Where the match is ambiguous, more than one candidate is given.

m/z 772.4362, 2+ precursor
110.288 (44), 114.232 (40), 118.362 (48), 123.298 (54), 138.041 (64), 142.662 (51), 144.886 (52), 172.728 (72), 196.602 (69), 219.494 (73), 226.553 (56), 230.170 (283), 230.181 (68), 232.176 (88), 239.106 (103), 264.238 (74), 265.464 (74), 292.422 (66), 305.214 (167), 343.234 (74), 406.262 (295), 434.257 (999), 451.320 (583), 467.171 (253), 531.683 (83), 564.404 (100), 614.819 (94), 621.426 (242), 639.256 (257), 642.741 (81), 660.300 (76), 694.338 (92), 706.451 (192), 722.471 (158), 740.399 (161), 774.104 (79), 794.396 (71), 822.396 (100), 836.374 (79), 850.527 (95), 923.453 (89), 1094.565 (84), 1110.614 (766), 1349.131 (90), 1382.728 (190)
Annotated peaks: intact tag (305.214) | a1 (406.262) | b1 (434.257) | y1 (451.320) | y2 (564.404) | y3 (621.426) | P[+15.9949]M[+15.9949]QTGI internal (660.300) | b3 (694.338) | y4 (722.471) | b4 (822.396) | y5 (850.527) | b5 (923.453) | y7 (1110.614)
Peptide call: [+304.2071]-EP[+15.9949]M[+15.9949]QTGIK[+304.2071]
ID confidence: toss-up
Close rivals: [+304.2071]-EP[+15.9949]M[+15.9949]QTGLK[+304.2071] (long shot)
I/L variants: identical fragment masses.
Precursor neutral mass: 1542.858 Da

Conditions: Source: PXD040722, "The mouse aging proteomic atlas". Species sampled: Mus musculus. Proteins were subjected to digestion with trypsin. Source instrument: Orbitrap Fusion Lumos.